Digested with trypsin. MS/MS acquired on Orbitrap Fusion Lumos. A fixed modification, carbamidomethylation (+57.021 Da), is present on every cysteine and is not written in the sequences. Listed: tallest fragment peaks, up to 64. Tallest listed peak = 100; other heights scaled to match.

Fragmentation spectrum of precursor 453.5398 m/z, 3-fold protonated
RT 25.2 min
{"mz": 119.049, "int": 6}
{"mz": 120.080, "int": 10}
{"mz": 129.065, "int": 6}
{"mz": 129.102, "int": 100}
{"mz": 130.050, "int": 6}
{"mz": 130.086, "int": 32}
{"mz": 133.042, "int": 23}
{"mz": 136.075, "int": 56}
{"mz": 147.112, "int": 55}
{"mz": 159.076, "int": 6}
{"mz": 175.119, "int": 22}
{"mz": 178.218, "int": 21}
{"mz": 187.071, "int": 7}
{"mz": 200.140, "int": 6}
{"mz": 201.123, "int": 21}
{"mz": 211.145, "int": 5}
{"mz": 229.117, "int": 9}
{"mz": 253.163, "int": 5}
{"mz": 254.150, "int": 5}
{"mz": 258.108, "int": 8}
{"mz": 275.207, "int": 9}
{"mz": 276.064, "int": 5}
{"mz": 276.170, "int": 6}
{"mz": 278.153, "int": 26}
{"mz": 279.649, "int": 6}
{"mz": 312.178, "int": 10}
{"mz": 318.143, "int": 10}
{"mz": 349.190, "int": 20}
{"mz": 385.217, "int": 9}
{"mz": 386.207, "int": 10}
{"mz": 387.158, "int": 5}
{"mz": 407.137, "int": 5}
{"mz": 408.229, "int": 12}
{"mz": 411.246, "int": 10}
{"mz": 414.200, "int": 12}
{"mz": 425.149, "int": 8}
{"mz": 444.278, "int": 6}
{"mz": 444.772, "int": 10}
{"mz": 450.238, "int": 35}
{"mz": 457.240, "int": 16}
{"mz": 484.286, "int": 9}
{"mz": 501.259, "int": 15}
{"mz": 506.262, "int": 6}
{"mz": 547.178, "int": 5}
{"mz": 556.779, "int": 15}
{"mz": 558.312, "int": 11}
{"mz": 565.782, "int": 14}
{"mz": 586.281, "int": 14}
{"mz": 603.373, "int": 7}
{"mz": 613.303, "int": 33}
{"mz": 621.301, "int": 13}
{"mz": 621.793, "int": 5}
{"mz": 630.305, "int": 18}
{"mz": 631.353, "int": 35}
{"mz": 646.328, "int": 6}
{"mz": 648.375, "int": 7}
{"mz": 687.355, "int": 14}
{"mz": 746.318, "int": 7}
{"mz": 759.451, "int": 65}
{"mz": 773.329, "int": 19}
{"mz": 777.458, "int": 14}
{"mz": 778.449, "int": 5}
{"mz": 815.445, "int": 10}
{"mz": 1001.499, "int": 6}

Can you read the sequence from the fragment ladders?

The neutral mass is 1357.598 Da for the 3+ precursor at m/z 453.5398.

y ladder, read from the C-terminal end, beginning with water plus a proton (19.018):
y1 147.112: +128.094 = K
y2 278.153: +131.041 = M
y3 349.190: +71.037 = A
y4 450.238: +101.048 = T
y5 613.303: +163.065 = Y
y6 773.329: +160.026 = C(+57.02)
Subtract the last y ion from the whole peptide (MH+): 585.28 = a gap, not read here

From a start of one proton (1.007), the b ions read from the N-terminal end:
b2 200.140: +199.133 = possibly A + K
b? 386.207: +186.067 = possibly W, or A + D, or E + G
b? 457.240: +71.033 = A
b? 586.281: +129.041 = E
b? 746.318: +160.037 = C(+57.02)

These singly charged ions give only part of the sequence: [gap 199.133][gap 186.067]AECYTAMK.

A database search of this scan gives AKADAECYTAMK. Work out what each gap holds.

AK weighs 199.132, for the gap of 199.133.
AD weighs 186.064, for the gap of 186.067.
Whole peptide: calculated 1357.601 Da, measured 1357.598.

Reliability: 99%
Fragment ions:
- 147.112: y1
- 278.153: y2
- 349.190: y3
- 450.238: y4
- 613.303: y5
- 773.329: y6
- 200.140: b2
- 386.207: b4
- 457.240: b5
- 586.281: b6
- 746.318: b7
- 129.102: y1-H2O
- 130.086: y1-NH3
- 253.163: b3-H2O
- 254.150: b3-NH3
- 258.108: int(ADA)
- 407.137: int(CYT-H2O)
- 425.149: int(CYT)
- 133.042: Imm-C(cam)
- 136.075: Imm-Y